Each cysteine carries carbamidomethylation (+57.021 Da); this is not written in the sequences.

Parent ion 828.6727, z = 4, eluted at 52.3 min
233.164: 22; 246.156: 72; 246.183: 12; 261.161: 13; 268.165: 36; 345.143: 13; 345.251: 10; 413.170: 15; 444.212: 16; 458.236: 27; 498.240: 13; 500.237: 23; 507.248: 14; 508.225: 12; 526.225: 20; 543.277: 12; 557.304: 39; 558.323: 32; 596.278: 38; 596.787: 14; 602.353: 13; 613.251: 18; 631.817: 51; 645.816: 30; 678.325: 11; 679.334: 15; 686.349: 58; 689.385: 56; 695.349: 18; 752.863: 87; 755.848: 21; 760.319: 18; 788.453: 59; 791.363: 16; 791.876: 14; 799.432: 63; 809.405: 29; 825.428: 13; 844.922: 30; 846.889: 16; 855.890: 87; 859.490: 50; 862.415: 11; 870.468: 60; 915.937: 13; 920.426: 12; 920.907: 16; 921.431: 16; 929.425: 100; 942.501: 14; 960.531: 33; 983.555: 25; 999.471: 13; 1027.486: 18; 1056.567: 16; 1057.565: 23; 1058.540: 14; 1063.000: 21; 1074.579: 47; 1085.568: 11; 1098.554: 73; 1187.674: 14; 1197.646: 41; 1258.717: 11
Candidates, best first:
* EATSHPAPAHVPDAEAEFPVAINTAVSQEVVK: 99%
Modifications: none | Chemical formula: C146H227N39O49 | Theoretical neutral mass: 3310.6470 Da | Error: +4.4 ppm | Bonds covered: 18 of 31 | Precursor neutral mass: 3310.662 Da | Stretches of unproven order: E1-H5, P6-P8, P12-E15, A16-E17, P19-V20, Q28-E29, V31-K32
Ion assignments:
233.164: 22 = ?; 246.156: 72 = ?; 246.183: 12 = y2; 261.161: 13 = ?; 268.165: 36 = PVA internal; 345.143: 13 = SQE internal; 345.251: 10 = y3; 413.170: 15 = PDAE internal; 444.212: 16 = VSQE internal; 458.236: 27 = ?; 498.240: 13 = ?; 500.237: 23 = b10^2+; 507.248: 14 = ?; 508.225: 12 = b5-H2O; 526.225: 20 = b5; 543.277: 12 = ?; 557.304: 39 = ?; 558.323: 32 = ?; 596.278: 38 = ?; 596.787: 14 = ?; 602.353: 13 = y5; 613.251: 18 = PDAEAE internal; 631.817: 51 = ?; 645.816: 30 = ?; 678.325: 11 = ?; 679.334: 15 = ?; 686.349: 58 = ?; 689.385: 56 = y6; 695.349: 18 = ?; 752.863: 87 = ?; 755.848: 21 = b15^2+; 760.319: 18 = ?; 788.453: 59 = y7; 791.363: 16 = b8; 791.876: 14 = ?; 799.432: 63 = ?; 809.405: 29 = ?; 825.428: 13 = ?; 844.922: 30 = ?; 846.889: 16 = b17-H2O^2+; 855.890: 87 = b17^2+; 859.490: 50 = y8; 862.415: 11 = b9; 870.468: 60 = ?; 915.937: 13 = ?; 920.426: 12 = b18-H2O^2+; 920.907: 16 = ?; 921.431: 16 = ?; 929.425: 100 = b18^2+; 942.501: 14 = ?; 960.531: 33 = y9; 983.555: 25 = ?; 999.471: 13 = b10; 1027.486: 18 = b20^2+; 1056.567: 16 = y10-H2O; 1057.565: 23 = y10-NH3; 1058.540: 14 = ?; 1063.000: 21 = b21^2+; 1074.579: 47 = y10; 1085.568: 11 = ?; 1098.554: 73 = b11; 1187.674: 14 = y11; 1197.646: 41 = ?; 1258.717: 11 = y12

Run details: Organism(s): Streptomyces peucetius subsp. caesius. Digested with trypsin. Recorded with HCD fragmentation (instrument: Q Exactive HF).